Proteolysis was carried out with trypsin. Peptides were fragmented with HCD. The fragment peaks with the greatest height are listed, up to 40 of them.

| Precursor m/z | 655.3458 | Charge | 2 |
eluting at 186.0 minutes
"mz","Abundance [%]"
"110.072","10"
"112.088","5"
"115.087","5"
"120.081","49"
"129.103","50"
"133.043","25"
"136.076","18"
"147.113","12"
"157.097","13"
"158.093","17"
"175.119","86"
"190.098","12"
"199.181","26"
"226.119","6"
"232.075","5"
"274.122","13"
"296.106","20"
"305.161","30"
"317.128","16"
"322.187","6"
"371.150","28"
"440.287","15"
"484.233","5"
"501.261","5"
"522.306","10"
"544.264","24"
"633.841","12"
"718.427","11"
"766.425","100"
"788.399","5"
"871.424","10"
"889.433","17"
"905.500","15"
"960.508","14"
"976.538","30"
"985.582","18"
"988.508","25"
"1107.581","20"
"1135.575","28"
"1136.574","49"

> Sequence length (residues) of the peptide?
Residue count: 10.

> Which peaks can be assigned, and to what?
- y1, 175.119
- y2, 322.187
- y4, 522.306
- y6, 766.425
- b1, 157.097
- b2, 317.128
- b4, 544.264
- b6, 788.399
- b7, 889.433
- b8, 988.508
- b9, 1135.575
- y1-NH3, 158.093
- y2-NH3, 305.161
- y7-NH3, 905.500
- y8-NH3, 976.538
- y9-NH3, 1136.574
- b7-H2O, 871.424
- a1, 129.103
- a8, 960.508
- a9, 1107.581
- internal-C[+57.0215]A, 232.075
- imm R-NH3, 112.088
- imm F, 120.081
- imm C(cam), 133.043

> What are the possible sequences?
[+43.0058]-IC[+57.0215]ARPFTVFR
P(correct): 99%